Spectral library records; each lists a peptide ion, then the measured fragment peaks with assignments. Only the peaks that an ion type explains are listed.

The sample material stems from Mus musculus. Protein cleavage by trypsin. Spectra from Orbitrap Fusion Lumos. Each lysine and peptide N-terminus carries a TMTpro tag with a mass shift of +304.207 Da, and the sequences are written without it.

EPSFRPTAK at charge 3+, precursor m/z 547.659
120.081 / 17 (imm. F)
305.214 / 26 (cleaved tag)
406.262 / 19 (a1)
434.257 / 100 (b1)
451.320 / 29 (y1)
488.261 / 8 (PSFR internal)
522.357 / 22 (y2)
600.332 / 8 (b3-H2O)
618.343 / 23 (b3)
623.405 / 14 (y3)
720.457 / 80 (y4)
765.409 / 10 (b4)
859.533 / 9 (y5-NH3)
904.484 / 14 (b5-NH3)
921.511 / 38 (b5)
1190.681 / 10 (y8-NH3)
1207.711 / 92 (y8)
Conf.: secure

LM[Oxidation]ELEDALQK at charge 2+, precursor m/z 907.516
305.214 / 58 (cleaved tag)
390.303 / 35 (a1)
418.298 / 75 (b1)
451.319 / 100 (y1)
501.335 / 15 (b2-CH4SO)
562.351 / 13 (y2-NH3)
579.378 / 54 (y2)
630.378 / 31 (b3-CH4SO)
692.462 / 36 (y3)
694.375 / 23 (b3)
743.463 / 20 (b4-CH4SO)
763.499 / 68 (y4)
872.504 / 21 (b5-CH4SO)
878.525 / 33 (y5)
936.501 / 12 (b5)
987.531 / 71 (b6-CH4SO)
1007.568 / 21 (y6)
1051.529 / 26 (b6)
1058.568 / 44 (b7-CH4SO)
1120.652 / 17 (y7)
1122.569 / 24 (b7)
1171.650 / 34 (b8-CH4SO)
1299.709 / 19 (b9-CH4SO)
1332.729 / 23 (y9-CH4SO)
Conf.: secure

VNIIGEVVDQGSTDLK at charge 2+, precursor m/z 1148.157
228.134 / 4 (NI internal)
305.214 / 41 (cleaved tag)
376.287 / 35 (a1)
404.283 / 81 (b1)
451.319 / 69 (y1)
490.331 / 8 (a2)
518.325 / 100 (b2)
564.404 / 68 (y2)
603.414 / 45 (a3)
631.409 / 100 (b3)
679.430 / 20 (y3)
716.498 / 9 (a4)
744.493 / 62 (b4)
780.478 / 16 (y4)
801.514 / 17 (b5)
867.510 / 11 (y5)
902.561 / 8 (a6)
924.532 / 27 (y6)
930.557 / 44 (b6)
1001.629 / 4 (a7)
1029.626 / 27 (b7)
1034.576 / 5 (y7-H2O)
1035.565 / 19 (y7-NH3)
1052.589 / 19 (y7)
1128.694 / 11 (b8)
1167.615 / 22 (y8)
1243.721 / 16 (b9)
1266.684 / 13 (y9)
1365.755 / 6 (y10)
1551.818 / 12 (y12)
Conf.: secure